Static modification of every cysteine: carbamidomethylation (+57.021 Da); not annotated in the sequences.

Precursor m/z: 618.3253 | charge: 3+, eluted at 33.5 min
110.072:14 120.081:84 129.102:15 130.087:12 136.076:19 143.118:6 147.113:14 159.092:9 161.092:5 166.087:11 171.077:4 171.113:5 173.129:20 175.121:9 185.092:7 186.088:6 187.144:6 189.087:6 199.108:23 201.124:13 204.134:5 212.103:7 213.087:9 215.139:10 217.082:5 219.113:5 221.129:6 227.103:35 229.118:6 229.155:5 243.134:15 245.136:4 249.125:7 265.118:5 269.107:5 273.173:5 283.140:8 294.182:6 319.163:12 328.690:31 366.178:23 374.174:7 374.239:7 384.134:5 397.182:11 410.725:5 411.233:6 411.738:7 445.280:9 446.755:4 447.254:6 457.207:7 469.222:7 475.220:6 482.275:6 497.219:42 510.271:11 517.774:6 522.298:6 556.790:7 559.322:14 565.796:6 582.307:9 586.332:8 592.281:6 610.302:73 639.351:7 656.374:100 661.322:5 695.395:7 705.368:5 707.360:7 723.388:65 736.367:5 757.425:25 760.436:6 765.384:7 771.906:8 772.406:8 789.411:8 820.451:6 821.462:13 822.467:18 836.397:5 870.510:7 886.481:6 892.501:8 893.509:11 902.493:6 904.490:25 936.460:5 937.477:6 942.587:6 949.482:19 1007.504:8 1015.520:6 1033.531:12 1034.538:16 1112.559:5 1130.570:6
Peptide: IDHMIIPEFTPNANLK
Assignment confidence: firm
Mods: none | Formula: C84H133N21O24S | Neutral mass: 1851.954 Da | Termini: one end was not made by the enzyme
Annotated peaks:
y1 147.113
y3 374.239
y4 445.280
y5 559.322
y6 656.374
y6²⁺ 328.690
y7 757.425
y8 904.490
y9 1033.531
y10²⁺ 565.796
b2 229.118
b3 366.178
b4 497.219
b5 610.302
b6 723.388
b7²⁺ 410.725
b8 949.482
y1-H2O 129.102
y1-NH3 130.087
y6-NH3 639.351
y8-H2O 886.481
y9-H2O 1015.520
y10-H2O²⁺ 556.790
a2 201.124
a4 469.222
a5 582.307
a6 695.395
internal TP-CO 171.113
internal NA 186.088
internal TP 199.108
internal PN 212.103
internal FT-CO 221.129
internal PE 227.103
internal FT 249.125
internal HM 269.107
internal PNA 283.140
internal PEF 374.174
internal DHM 384.134
internal PNAN 397.182
internal PEFT 475.220
internal PNANL 510.271
imm H 110.072
imm F 120.081

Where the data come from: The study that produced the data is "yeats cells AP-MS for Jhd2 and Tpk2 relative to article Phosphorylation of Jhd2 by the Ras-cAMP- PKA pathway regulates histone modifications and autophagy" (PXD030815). Organism: Saccharomyces cerevisiae. Experimental condition: material: affinity-purified protein complexes from cell lysate; medium: YPD rich medium; time: grown to OD600 1.0; extract: anti-FLAG or IgG bead affinity purification, on-bead trypsin digest. Proteolysis was carried out with trypsin. Spectra were recorded on Q Exactive HF using HCD fragmentation.